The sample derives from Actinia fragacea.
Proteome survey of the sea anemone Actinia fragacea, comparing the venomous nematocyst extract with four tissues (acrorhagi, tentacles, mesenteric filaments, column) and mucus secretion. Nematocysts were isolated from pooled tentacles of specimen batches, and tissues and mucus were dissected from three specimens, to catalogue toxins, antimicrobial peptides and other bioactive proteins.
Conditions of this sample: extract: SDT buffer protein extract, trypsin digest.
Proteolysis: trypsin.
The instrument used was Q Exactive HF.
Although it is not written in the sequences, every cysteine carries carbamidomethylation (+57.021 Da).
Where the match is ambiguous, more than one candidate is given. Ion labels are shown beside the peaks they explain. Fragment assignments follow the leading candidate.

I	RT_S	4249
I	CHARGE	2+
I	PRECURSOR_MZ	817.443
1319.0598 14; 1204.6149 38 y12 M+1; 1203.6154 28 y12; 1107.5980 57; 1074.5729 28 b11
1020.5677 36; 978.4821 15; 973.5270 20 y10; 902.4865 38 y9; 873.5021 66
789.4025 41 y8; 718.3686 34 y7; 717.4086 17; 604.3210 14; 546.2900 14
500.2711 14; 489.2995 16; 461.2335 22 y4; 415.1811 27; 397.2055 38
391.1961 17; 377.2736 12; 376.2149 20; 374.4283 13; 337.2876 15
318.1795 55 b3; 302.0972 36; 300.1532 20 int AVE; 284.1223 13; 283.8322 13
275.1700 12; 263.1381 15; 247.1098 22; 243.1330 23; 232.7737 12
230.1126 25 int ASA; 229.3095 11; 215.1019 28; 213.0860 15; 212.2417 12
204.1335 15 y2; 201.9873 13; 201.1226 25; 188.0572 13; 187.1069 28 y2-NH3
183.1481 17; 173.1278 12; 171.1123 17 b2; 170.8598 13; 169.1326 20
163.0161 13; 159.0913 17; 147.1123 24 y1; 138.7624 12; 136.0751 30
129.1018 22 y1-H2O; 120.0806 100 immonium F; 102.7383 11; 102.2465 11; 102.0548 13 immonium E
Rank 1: IGFIETAIASAVEQGK, 99%
Modified residues: none; Calculated mass: 1632.8723 Da; Backbone bonds with an ion: 11 of 15; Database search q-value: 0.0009; Observed mass: 1632.871 Da; Residues the ladder does not order: I1-G2, E5-T6, S10-A11, E13-Q14